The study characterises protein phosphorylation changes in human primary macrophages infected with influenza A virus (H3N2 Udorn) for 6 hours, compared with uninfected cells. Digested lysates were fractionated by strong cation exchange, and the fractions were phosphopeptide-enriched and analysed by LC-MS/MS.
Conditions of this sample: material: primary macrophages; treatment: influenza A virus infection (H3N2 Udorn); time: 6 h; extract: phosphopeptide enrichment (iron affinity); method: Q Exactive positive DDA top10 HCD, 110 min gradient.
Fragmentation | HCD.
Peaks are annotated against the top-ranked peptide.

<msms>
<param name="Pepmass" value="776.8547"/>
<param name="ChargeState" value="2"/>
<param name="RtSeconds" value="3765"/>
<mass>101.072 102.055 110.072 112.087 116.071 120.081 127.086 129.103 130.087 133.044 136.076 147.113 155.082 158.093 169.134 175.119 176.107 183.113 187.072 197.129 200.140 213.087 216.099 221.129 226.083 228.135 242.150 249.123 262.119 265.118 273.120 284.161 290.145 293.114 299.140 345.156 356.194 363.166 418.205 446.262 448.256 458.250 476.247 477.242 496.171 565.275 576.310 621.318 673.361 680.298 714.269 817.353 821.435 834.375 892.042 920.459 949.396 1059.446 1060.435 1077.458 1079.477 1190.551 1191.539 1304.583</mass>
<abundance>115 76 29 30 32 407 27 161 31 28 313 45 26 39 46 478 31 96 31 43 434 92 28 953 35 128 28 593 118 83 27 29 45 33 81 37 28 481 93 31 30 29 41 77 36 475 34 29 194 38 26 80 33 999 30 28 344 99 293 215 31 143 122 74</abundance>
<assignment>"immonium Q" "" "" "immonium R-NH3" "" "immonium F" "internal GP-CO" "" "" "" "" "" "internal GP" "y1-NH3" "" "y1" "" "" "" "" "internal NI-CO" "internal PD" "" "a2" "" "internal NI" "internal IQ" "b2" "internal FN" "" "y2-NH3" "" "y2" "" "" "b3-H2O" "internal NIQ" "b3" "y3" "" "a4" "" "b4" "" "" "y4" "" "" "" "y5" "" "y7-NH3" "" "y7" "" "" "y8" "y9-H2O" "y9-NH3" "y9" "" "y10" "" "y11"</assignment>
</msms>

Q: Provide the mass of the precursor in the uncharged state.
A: Take the m/z, subtract 1.00728, multiply what remains by 2, and you get 1551.695 Da.

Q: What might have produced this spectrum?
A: TFNIQDGPDFQDR
ID confidence: near certain
Could also be: none close

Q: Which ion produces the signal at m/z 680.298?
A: Peak m/z 680.298 -> y5: the last 5 residues (DFQDR), charge 1+.